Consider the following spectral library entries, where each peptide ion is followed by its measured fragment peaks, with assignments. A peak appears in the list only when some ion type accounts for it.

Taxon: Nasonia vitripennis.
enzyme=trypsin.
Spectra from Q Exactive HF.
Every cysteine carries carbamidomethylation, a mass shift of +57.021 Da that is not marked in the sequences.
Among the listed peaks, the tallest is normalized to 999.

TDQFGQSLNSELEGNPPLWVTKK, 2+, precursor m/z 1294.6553
345.140 128 b3
376.255 195 y3
475.323 162 y4
492.208 72 b4
593.343 80 PPLWV internal
661.403 175 y5
677.284 85 b6
694.393 67 PPLWVT internal
871.544 126 y7
968.593 999 y8
1139.657 283 y10
1268.701 142 y11
1285.646 234 parent-H2O 2+
1381.785 151 y12
1510.828 67 y13
1597.855 130 y14
1598.847 167 y14 isotope
1603.688 85 b15-NH3
1620.718 78 b15
1711.890 201 y15
1825.001 88 y16
1912.039 149 y17
Probability: 99%

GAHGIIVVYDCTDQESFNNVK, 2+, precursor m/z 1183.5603
248.114 197 b3-H2O
266.124 338 b3
323.145 725 b4
408.235 358 a5
436.229 999 b5
474.264 143 y4
521.321 211 a6
549.313 825 b6
620.387 139 a7
630.378 97 b7-H2O
648.381 808 b7
708.367 264 y6
747.450 602 b8
837.415 102 y7
910.513 199 b9
965.474 225 y8
1025.540 115 b10
1080.494 99 y9
1119.536 121 y19 2+
1341.569 262 y11
1456.592 337 y12
1619.662 686 y13
1718.729 582 y14
1817.814 459 y15
1930.898 381 y16
2100.981 172 y18
Probability: 99%

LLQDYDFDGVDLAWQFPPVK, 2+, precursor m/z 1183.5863
199.180 223 a2
440.286 999 y4
587.344 189 y5
715.404 136 y6
901.488 294 y7
972.520 166 y8
1085.595 162 y9
1200.645 415 y10
1356.717 357 y12
1471.732 216 y13
1618.795 232 y14
1733.864 239 y15
Probability: 99%